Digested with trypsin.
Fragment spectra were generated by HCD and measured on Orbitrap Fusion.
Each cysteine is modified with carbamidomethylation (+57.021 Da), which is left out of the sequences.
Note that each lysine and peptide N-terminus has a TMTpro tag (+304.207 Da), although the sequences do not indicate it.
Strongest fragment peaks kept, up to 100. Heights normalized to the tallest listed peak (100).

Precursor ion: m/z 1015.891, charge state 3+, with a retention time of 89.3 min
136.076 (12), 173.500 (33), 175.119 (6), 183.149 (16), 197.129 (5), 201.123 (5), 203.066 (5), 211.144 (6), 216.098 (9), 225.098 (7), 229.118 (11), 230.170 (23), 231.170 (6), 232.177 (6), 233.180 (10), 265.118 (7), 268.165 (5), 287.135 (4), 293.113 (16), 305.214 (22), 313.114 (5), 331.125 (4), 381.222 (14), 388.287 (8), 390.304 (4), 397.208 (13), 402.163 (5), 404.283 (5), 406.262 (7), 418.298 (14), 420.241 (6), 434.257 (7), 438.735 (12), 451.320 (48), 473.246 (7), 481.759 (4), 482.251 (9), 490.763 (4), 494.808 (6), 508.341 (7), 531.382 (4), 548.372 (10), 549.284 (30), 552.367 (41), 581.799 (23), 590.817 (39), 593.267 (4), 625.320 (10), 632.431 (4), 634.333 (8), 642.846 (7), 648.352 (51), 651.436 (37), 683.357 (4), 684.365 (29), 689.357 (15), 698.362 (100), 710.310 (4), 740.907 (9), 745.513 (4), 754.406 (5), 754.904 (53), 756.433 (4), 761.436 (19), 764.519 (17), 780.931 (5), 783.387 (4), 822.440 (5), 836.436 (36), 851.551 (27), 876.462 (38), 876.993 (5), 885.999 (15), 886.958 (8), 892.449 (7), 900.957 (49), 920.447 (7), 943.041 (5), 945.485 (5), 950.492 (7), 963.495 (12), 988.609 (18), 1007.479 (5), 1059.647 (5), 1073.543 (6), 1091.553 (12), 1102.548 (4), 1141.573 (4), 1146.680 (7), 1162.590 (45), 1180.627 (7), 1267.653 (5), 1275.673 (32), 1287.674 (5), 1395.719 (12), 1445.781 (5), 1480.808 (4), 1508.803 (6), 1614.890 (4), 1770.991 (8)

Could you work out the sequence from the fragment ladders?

The precursor at m/z 1015.891, charge 3+, has a neutral mass of 3044.651 Da.

Here is the y series, read from the C-terminus and starting from water plus a proton (19.018):
y1 451.320: +432.302 = K(+304.21)
y2 552.367: +101.047 = T
y3 651.436: +99.069 = V
y4 764.519: +113.083 = L/I
y5 851.551: +87.032 = S
y6 988.609: +137.058 = H
y7 1059.647: +71.038 = A
y8 1146.680: +87.033 = S
y(n) 1770.991: +624.311 = residues not identified by this step
From the end of the y ladder to the whole peptide (MH+): 1274.67 = residues not identified by this step

The b-ion series, read from the N-terminus, with a start of 1.007 (one proton):
b1 434.257: +433.250 = E with the terminal +304.21
b2 549.284: +115.027 = D
b3 648.352: +99.068 = V
b4 761.436: +113.084 = L/I
b5 876.462: +115.026 = D
b6 963.495: +87.033 = S
b7 1091.553: +128.058 = Q
b8 1162.590: +71.037 = A
b9 1275.673: +113.083 = L/I

These singly charged ions give only part of the sequence: EDVLDSQAL<gap 624.311>SAHSLVTK. Read L as L or I.

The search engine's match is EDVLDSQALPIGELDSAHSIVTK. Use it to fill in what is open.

The gap of 624.311 is PIGELD, calculated 624.312.
The whole peptide comes to 3044.653 Da, against 3044.651 measured.

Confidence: 0.99
Interpreted peaks: 268.17 int PIG | 287.14 int SQA | 305.21 tag ion | 313.11 int DSQ-H2O | 331.13 int DSQ | 397.21 int PIGE | 402.16 int DSQA | 406.26 a1 | 434.26 b1 | 451.32 y1 | 494.81 y6++ | 549.28 b2 | 552.37 y2 | 625.32 int PIGELD | 648.35 b3 | 651.44 y3 | 761.44 b4 | 764.52 y4 | 780.93 y12++ | 851.55 y5 | 876.46 b5 | 876.99 y14-H2O++ | 886.00 y14++ | 945.49 b6-H2O | 963.50 b6 | 988.61 y6 | 1059.65 y7 | 1073.54 b7-H2O | 1091.55 b7 | 1141.57 b19++ | 1146.68 y8 | 1162.59 b8 | 1275.67 b9 | 1770.99 y14